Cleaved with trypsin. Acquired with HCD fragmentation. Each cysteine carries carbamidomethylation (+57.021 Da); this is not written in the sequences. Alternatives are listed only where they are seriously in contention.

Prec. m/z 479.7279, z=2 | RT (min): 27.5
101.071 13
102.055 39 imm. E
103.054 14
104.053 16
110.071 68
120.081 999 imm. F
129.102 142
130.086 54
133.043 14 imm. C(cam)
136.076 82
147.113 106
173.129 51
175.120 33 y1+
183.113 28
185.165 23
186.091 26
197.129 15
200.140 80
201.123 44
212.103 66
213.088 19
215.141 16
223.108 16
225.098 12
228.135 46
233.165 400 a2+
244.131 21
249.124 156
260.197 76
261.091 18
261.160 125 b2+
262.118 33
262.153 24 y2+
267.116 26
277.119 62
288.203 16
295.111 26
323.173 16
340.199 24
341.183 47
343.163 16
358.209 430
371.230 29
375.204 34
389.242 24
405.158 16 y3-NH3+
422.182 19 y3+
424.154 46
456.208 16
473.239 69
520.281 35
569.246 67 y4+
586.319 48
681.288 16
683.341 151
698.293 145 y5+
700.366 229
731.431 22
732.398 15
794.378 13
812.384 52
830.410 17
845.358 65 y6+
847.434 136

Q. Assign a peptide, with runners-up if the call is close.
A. LFEFCSR
Reliability: almost certain
Lower-ranked matches: none found